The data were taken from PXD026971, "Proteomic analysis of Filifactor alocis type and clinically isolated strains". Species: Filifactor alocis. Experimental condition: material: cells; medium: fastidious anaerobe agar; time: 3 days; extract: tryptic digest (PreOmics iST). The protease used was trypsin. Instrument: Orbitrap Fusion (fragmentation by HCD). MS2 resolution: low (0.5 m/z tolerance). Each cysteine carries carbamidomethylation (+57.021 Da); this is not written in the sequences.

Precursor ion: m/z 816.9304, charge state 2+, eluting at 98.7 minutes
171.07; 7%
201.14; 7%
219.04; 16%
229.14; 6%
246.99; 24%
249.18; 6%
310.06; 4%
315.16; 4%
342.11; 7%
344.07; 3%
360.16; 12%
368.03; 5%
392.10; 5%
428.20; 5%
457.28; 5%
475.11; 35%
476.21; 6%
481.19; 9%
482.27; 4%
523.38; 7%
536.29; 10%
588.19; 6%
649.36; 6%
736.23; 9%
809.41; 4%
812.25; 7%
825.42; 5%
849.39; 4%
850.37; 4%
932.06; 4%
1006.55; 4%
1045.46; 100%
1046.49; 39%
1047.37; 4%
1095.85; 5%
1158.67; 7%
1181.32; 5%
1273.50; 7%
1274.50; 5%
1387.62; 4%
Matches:
1. DMLDIPVISITGSSGK, probability 0.99
Modifications: none
Molecular formula: C70H121N17O25S
Precursor mass error: +1.4 ppm
Matched intensity: 75%
Protein's organism: Filifactor alocis
Neutral mass: 1631.846 Da
Order not fixed by the main ion series: D1-M2, P6-V7, T11-K16
Peak identities:
171.07; 7% ?
201.14; 7% ?
219.04; 16% a2
229.14; 6% b2-H2O
246.99; 24% b2
249.18; 6% ?
310.06; 4% ?
315.16; 4% ?
342.11; 7% b3-H2O
344.07; 3% ?
360.16; 12% b3
368.03; 5% ?
392.10; 5% ?
428.20; 5% ?
457.28; 5% b4-H2O
475.11; 35% b4
476.21; 6% b4 isotope
481.19; 9% ?
482.27; 4% ?
523.38; 7% y11 2+
536.29; 10% y6
588.19; 6% b5
649.36; 6% y7
736.23; 9% y8
809.41; 4% ?
812.25; 7% ?
825.42; 5% ?
849.39; 4% y9
850.37; 4% ?
932.06; 4% ?
1006.55; 4% ?
1045.46; 100% y11
1046.49; 39% y11 isotope
1047.37; 4% ?
1095.85; 5% ?
1158.67; 7% y12
1181.32; 5% ?
1273.50; 7% y13
1274.50; 5% y13 isotope
1387.62; 4% ?